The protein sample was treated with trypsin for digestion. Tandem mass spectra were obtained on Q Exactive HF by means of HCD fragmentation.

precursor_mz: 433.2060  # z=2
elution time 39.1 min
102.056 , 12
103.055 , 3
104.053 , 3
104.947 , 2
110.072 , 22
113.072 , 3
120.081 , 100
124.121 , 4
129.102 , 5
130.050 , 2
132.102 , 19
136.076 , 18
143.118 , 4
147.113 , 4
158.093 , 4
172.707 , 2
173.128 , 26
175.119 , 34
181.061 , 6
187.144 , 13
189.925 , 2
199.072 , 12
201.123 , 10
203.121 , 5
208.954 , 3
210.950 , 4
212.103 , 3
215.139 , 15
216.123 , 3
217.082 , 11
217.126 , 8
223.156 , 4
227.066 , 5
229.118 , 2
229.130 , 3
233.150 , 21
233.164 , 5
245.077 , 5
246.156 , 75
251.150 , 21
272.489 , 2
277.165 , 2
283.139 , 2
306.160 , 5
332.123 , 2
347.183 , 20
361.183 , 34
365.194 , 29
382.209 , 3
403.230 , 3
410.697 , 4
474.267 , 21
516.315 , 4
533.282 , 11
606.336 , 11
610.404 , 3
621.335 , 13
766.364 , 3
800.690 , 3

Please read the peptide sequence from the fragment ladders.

Charge 2+ and m/z 433.2060 put the neutral mass of the precursor at 864.397 Da.

y series read C-terminus first; origin at water plus a proton (19.018):
y1 175.119: +156.101 = R
y2 246.156: +71.037 = A
y3 361.183: +115.027 = D
y4 474.267: +113.084 = L/I
y5 621.335: +147.068 = F
From: last y ion; to: whole peptide (MH+); difference: 244.07 = tentatively D + E, or M(+15.99) + P, order unknown

These steps get as far as <244.07>FLDAR, leaving the gaps open. Leu and Ile weigh the same, so both are written L.

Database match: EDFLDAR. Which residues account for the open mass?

244.07: ED, 244.070 by calculation
The whole peptide comes to 864.398 Da, against 864.397 measured.

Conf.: 99%
Identified fragments: 102.06 -> a1, 120.08 -> immonium F, 158.09 -> y1-NH3, 175.12 -> y1, 201.12 -> int LD-CO, 217.08 -> a2, 227.07 -> b2-H2O, 229.12 -> int LD, 229.13 -> y2-NH3, 245.08 -> b2, 246.16 -> y2, 361.18 -> y3, 474.27 -> y4, 621.34 -> y5